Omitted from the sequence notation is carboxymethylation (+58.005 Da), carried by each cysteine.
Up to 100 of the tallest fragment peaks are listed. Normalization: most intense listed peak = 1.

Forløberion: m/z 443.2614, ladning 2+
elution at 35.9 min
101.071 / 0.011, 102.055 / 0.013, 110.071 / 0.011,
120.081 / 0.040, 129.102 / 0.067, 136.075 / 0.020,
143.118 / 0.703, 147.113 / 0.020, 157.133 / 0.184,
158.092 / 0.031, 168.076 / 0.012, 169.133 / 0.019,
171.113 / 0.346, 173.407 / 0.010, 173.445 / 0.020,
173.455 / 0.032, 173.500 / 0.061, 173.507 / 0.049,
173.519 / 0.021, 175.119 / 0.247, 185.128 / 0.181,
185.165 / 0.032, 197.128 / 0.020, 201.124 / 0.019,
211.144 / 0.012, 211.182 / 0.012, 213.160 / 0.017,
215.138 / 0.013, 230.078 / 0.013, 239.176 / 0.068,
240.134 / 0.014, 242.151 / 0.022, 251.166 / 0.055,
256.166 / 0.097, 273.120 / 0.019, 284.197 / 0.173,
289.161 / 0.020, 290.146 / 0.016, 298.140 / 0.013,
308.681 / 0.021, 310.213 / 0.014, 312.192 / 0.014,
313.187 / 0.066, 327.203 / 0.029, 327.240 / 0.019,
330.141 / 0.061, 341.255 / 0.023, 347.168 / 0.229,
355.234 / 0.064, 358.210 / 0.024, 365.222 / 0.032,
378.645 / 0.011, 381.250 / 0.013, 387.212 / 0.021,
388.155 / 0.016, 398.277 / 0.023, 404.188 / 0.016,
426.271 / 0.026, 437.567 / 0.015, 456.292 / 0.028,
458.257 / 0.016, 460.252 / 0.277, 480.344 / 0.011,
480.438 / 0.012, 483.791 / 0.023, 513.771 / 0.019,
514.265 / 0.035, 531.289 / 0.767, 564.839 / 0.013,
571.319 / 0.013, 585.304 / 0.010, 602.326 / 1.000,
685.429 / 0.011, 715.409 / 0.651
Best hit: GLLAQDLR (prob. 0.80); GLLAQLDR (prob. 0.05)
These differ by one swap of neighbours.
Annotated peaks (first sequence): y(5) (602.326), y(4) (531.289), a(2) (143.118), y(6) (715.409), b(2) (171.113), y(1) (175.119), int. LA-CO (157.133), int. LA (185.128), b(3) (284.197), int. LAQ (313.187), b(4) (355.234), y(4)-NH3 (514.265), y(1)-NH3 (158.092), int. LLAQ (426.271), y(6)++ (358.210), a(4) (327.240), imm Q (101.071), y(5)-NH3 (585.304)

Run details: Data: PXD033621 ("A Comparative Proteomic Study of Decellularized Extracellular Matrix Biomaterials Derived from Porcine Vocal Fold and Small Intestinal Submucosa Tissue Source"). Sample source (organism): Sus scrofa. Experimental condition: material: vocal fold; treatment: decellularized. The sample was digested using trypsin. Instrument | Orbitrap Fusion.